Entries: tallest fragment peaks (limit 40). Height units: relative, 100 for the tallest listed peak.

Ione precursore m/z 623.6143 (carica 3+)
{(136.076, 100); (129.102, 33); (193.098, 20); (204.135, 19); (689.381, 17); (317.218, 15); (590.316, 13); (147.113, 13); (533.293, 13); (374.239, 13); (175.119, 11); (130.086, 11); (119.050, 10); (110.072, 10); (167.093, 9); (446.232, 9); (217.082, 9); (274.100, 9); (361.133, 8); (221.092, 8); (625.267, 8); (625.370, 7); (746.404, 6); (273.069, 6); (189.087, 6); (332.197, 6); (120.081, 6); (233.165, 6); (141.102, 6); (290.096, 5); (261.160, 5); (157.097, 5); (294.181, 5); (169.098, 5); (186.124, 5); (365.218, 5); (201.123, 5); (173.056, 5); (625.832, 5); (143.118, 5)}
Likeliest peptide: (+57.02)-DGSYHEDVGYGVSEGLK (very weak); alternatively DGSYH(+57.02)EDVGYGVSEGLK (very weak); alternatively DGSYHEDVGYGVSE(+57.02)GLK (very weak)
The fragments leave the site open.
Measured neutral mass: 1867.821 Da
Fragment assignments (top candidate): immonium Y (136.08) | y1-H2O (129.10) | GY-CO internal (193.10) | y7 (689.38) | y3 (317.22) | y1 (147.11) | y5 (533.29) | y1-NH3 (130.09) | immonium H (110.07) | y9-H2O²⁺ (446.23) | SE internal (217.08) | GY internal (221.09) | SE-CO internal (189.09) | VG internal (157.10) | b1 (173.06)

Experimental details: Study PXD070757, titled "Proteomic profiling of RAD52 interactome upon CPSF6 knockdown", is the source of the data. The sample was taken from Homo sapiens. Recorded for this sample: strain: HEK293T; material: cells; treatment: RAD52-FLAG bait; extract: anti-FLAG immunoprecipitation. Proteolytic enzyme: trypsin. Run on Q Exactive, fragmented with HCD.